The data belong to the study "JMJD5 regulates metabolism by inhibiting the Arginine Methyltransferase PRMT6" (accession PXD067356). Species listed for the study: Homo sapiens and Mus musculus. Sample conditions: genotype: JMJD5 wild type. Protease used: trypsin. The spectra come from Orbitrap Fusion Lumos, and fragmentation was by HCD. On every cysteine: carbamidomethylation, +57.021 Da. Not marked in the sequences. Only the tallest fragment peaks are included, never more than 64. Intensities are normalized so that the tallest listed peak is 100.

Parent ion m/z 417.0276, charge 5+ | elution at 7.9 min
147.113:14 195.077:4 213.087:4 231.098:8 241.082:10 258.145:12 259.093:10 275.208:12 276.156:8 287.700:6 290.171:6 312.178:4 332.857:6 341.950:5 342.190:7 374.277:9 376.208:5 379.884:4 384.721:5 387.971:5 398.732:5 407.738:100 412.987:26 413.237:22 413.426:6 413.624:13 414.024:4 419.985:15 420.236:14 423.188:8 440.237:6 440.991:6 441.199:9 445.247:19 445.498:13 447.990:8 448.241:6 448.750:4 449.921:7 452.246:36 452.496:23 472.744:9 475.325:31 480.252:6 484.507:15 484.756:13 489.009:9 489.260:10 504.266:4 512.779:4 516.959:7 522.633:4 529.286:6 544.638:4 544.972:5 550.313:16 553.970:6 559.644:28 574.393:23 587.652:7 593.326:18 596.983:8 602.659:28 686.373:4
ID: RRGRNQQQIARPSQEEK (near certain, 99%)
Mods: none; Monoisotopic mass: 2080.0998 Da; Cleavages seen: 8 of 16; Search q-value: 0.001; Stretches of unproven order: R1-Q6, A10-S13
Fragment assignments: 147.113 y1, 258.145 y2-H2O, 276.156 y2, 312.178 b5-NH3^2+, 342.190 b8^3+, 376.208 b6-NH3^2+, 379.884 b9^3+, 384.721 b6^2+, 413.426 precursor-H2O^5+, 413.624 precursor-NH3^5+, 440.237 b7-NH3^2+, 448.750 b7^2+, 472.744 y8^2+, 504.266 b8-NH3^2+, 512.779 b8^2+, 516.959 b13^3+, 529.286 y9^2+, 559.644 b14^3+, 602.659 b15^3+